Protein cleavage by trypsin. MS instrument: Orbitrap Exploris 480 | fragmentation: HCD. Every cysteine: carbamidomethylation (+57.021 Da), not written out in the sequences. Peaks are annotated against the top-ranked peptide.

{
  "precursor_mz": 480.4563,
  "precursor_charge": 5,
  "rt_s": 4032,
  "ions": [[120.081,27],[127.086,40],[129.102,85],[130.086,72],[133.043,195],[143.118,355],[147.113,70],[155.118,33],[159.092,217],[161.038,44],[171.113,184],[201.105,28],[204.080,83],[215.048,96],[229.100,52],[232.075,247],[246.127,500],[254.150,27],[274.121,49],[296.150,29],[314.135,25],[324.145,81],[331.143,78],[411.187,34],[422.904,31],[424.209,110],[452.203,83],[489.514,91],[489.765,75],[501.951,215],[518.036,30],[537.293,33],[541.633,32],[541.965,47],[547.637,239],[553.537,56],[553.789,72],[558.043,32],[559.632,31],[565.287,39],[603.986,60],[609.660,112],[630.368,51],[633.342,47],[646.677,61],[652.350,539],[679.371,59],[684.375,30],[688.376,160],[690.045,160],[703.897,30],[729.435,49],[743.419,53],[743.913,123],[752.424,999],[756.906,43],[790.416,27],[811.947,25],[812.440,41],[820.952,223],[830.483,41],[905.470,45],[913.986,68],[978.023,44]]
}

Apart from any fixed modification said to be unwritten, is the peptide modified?
No.

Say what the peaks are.
147.113	y1
630.368	y6
729.435	y7
830.483	y8
703.897	y13++
752.424	y14++
501.951	y14+++
820.952	y15++
547.637	y15+++
913.986	y16++
609.660	y16+++
633.342	y17+++
978.023	y18++
652.350	y18+++
690.045	y19+++
171.113	b2
331.143	b3
129.102	y1-H2O
130.086	y1-NH3
743.419	y14-H2O++
743.913	y14-NH3++
811.947	y15-H2O++
812.440	y15-NH3++
905.470	y16-NH3++
143.118	a2
204.080	int(AC-CO)
232.075	int(AC)
246.127	int(CI-CO)
274.121	int(CI)
296.150	int(WH-CO)
324.145	int(WH)
452.203	int(GAWH)
120.081	immonium F
133.043	immonium C(cam)
159.092	immonium W

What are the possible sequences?
VACIGAWHPSRVSFTVARAGQK
Match confidence: very high, 99%

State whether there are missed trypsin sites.
2 missed: after R11 and R18.

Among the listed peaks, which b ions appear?
b2 and b3.